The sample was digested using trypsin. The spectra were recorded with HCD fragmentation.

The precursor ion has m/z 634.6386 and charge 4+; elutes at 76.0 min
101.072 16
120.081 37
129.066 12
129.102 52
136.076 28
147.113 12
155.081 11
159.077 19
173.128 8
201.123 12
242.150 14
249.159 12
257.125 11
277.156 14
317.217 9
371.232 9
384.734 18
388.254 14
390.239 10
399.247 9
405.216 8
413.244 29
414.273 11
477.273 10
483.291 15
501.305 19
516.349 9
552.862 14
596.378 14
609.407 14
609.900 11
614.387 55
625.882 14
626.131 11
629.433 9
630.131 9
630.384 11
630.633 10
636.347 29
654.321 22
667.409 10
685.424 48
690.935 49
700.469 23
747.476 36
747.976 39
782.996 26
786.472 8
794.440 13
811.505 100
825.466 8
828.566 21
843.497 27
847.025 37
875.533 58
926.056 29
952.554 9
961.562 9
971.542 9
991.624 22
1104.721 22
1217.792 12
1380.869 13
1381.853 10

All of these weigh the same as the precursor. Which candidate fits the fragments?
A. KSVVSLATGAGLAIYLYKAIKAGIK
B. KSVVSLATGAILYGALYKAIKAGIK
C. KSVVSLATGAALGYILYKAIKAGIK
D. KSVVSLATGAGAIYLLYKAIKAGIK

D, sequence KSVVSLATGAGAIYLLYKAIKAGIK. Compare the matched b and y ions: 25 for A, 21 for B, 25 for C and 28 for D.

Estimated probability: 99%
Marked peaks:
y1 +K	147.11
y3 +GI	317.22
y4 +A	388.25
y5 +K	516.35
y6 +I	629.43
y7 +A	700.47
y8 +K	828.57
y9 +Y	991.62
y10 +L	1104.72
y10++	552.86
y11 +L	1217.79
y11++	609.41
y12 +Y	1380.87
y12++	690.94
y13++ +I	747.48
y14++ +A	783.00
y15++ +G	811.51
y16++ +A	847.03
y17++ +G	875.53
y18++ +T	926.06
y19++ +A	961.56
b4	414.27
b5 +S	501.31
b6 +L	614.39
b7 +A	685.42
b8 +T	786.47
b9 +G	843.50
b11 +AG	971.54
y1-H2O	129.10
y4-NH3	371.23
y19-H2O++	952.55
b5-H2O	483.29
b5-H2O++	242.15
b6-H2O	596.38
b7-H2O	667.41
b8-H2O++	384.73
b9-H2O++	413.24
b11-H2O++	477.27
precursor-H2O++++	630.13
precursor-NH3++++	630.38
internal GA-CO	101.07
internal GA	129.07
internal TG	159.08
internal SL-CO	173.13
internal SL	201.12
internal IY-CO	249.16
internal GAGA	257.13
internal IY	277.16
internal IYL	390.24
internal GAIY	405.22
immonium Y	136.08
precursor-NH3++++ iso1	630.63
y13++ iso1	747.98